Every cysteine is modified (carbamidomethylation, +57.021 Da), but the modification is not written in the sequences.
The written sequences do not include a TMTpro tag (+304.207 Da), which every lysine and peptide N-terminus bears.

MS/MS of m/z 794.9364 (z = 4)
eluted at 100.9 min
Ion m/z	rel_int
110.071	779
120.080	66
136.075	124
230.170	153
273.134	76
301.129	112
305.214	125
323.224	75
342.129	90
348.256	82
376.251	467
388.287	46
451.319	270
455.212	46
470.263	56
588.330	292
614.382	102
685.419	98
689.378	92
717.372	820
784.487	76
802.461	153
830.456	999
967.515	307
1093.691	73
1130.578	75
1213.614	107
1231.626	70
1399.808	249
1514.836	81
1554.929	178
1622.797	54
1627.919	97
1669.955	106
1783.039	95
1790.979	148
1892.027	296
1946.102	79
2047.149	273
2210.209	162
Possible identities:
  APDELHYTYLDTFGRPVIVAYK (very high)
Elemental formula: C137[13C]14H228N30[15N]4O40; Calculated mass: 3175.7203 Da; Precursor mass error: -1.2 ppm; Bonds covered: 15 of 21; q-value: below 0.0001; From protein: Dolichyl-diphosphooligosaccharide--protein glycosyltransferase subunit 1 (Rpn1, Q91YQ5); Taxon: Mus musculus; Neutral mass: 3175.716 Da; Order not fixed by the main ion series: P2-D3, T12-R15, P16-I18
Annotated peaks: 451.32 is y1; 614.38 is y2; 685.42 is y3; 784.49 is y4; 1093.69 is y7; 1554.93 is y11; 1669.96 is y12; 1783.04 is y13; 1946.10 is y14; 2047.15 is y15; 2210.21 is y16; 376.25 is b1; 588.33 is b3; 717.37 is b4; 830.46 is b5; 967.52 is b6; 1130.58 is b7; 1231.63 is b8; 1622.80 is b11; 1213.61 is b8-H2O; 348.26 is a1; 689.38 is a4; 802.46 is a5; 273.13 is int. HY-CO; 301.13 is int. HY; 342.13 is int. PDE; 455.21 is int. PDEL; 110.07 is imm. H; 120.08 is imm. F; 136.08 is imm. Y; 305.21 is tag ion

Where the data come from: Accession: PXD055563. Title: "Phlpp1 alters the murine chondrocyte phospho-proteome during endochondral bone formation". Taxonomy: Mus musculus. Recorded for this sample: material: chondrocytes; extract: total protein (unenriched); fraction: 09. Proteins were subjected to digestion with trypsin. Data were collected on Orbitrap Fusion Lumos.